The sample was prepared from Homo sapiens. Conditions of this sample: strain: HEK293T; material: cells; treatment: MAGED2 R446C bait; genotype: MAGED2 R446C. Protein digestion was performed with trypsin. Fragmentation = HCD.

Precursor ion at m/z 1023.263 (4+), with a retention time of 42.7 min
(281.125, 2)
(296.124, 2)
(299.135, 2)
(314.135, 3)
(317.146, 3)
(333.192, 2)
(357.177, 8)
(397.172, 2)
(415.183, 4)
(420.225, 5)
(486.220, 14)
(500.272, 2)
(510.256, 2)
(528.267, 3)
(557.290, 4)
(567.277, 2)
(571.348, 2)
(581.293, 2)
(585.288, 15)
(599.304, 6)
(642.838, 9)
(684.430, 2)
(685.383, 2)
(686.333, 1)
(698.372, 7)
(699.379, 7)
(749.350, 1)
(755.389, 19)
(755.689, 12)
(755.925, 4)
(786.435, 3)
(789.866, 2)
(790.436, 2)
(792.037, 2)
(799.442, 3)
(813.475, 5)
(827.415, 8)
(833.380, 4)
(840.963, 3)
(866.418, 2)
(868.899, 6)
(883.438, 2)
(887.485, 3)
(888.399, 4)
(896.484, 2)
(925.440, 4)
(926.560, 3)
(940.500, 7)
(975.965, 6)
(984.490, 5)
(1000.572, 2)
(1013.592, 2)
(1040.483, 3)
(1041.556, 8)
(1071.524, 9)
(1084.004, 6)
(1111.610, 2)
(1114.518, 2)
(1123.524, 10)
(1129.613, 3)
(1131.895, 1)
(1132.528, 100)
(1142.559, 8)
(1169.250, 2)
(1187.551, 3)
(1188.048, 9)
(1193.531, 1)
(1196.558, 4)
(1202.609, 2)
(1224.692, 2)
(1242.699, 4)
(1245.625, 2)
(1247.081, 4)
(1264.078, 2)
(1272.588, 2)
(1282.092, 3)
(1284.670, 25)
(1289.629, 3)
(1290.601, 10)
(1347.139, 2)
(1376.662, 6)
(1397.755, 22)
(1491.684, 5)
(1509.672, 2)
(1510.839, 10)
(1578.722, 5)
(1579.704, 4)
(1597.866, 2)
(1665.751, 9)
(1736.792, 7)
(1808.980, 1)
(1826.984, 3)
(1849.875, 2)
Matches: {"DLQEVIELTKDLLSTQPSETLASSDSFASTQPTHSWK": 0.99}
PTMs: none
Theoretical neutral mass: 4089.0066 Da
Bonds covered: 31 of 36
Order not fixed by the main ion series: D1-Q3, K10-D11, P32-T33, W36-K37
Annotation:
- PSE-H2O internal, 296.124
- STQ-H2O internal, 299.135
- PSE internal, 314.135
- STQ internal, 317.146
- y2, 333.192
- b3, 357.177
- PSET internal, 415.183
- y3, 420.225
- b4, 486.220
- PSETL internal, 528.267
- y4, 557.290
- b5-H2O, 567.277
- b5, 585.288
- PSETLA internal, 599.304
- b11²⁺, 642.838
- b6, 698.372
- b12²⁺, 699.379
- y6, 755.389
- b13²⁺, 755.925
- y14²⁺, 789.866
- b14-H2O²⁺, 790.436
- b14²⁺, 799.442
- b7, 827.415
- y15²⁺, 833.380
- b15-H2O²⁺, 840.963
- y7-NH3, 866.418
- y16²⁺, 868.899
- y7, 883.438
- y17²⁺, 925.440
- b8, 940.500
- y18²⁺, 975.965
- y8, 984.490
- y19²⁺, 1040.483
- b9, 1041.556
- y9, 1071.524
- y20²⁺, 1084.004
- y21-H2O²⁺, 1123.524
- y21²⁺, 1132.528
- y10, 1142.559
- y32³⁺, 1169.250
- y22-H2O²⁺, 1187.551
- y22-NH3²⁺, 1188.048
- y22²⁺, 1196.558
- y23²⁺, 1247.081
- y24-NH3²⁺, 1282.092
- b11, 1284.670
- y11, 1289.629
- y24²⁺, 1290.601
- y25²⁺, 1347.139
- y12, 1376.662
- b12, 1397.755
- y13, 1491.684
- b13, 1510.839
- y14, 1578.722
- b14, 1597.866
- y15, 1665.751
- y16, 1736.792
- b16-H2O, 1808.980
- b16, 1826.984
- y17, 1849.875